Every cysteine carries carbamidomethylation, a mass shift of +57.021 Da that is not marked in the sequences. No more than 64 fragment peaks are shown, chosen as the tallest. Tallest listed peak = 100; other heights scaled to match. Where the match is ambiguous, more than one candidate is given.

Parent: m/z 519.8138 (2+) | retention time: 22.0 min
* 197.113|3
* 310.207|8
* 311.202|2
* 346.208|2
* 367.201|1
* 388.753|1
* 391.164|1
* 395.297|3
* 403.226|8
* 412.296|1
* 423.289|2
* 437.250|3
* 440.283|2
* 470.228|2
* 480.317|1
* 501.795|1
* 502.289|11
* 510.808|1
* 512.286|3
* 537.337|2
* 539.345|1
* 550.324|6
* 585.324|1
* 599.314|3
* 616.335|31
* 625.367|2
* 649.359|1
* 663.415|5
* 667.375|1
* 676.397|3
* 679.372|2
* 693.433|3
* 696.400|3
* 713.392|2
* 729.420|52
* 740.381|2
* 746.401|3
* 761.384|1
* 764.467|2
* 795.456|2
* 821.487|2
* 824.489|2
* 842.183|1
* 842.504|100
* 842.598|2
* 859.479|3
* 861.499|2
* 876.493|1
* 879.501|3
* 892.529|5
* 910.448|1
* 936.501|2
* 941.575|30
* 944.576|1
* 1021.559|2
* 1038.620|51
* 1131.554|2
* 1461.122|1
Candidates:
1. PVLLNVGQAK [0.99]
PTMs: none | Formula: C47H83N13O13 | Theoretical neutral mass: 1037.6233 Da | From protein: Neutral ceramidase (PDIGIT_LOCUS15731, A0A9W4UY16) | Observed mass: 1037.613 Da
Fragment annotation: 842.504 y8 | 729.420 y7 | 1038.620 p | 616.335 y6 | 941.575 y9 | 502.289 y5 | 310.207 b3 | 403.226 y4 | 892.529 b9 | 395.297 a4 | 599.314 y6-NH3 | 676.397 b7-NH3 | 693.433 b7 | 537.337 b5 | 346.208 y3 | 440.283 VLLN internal | 423.289 b4 | 821.487 b8 | 510.808 p-H2O++

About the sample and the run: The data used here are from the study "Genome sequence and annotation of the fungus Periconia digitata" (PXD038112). The specimen is from Periconia digitata. Conditions of this sample: strain: Y3 (CNCM I-4278); material: mycelium. Protease for the digest: trypsin. The mass spectrometer used for acquisition was timsTOF Pro.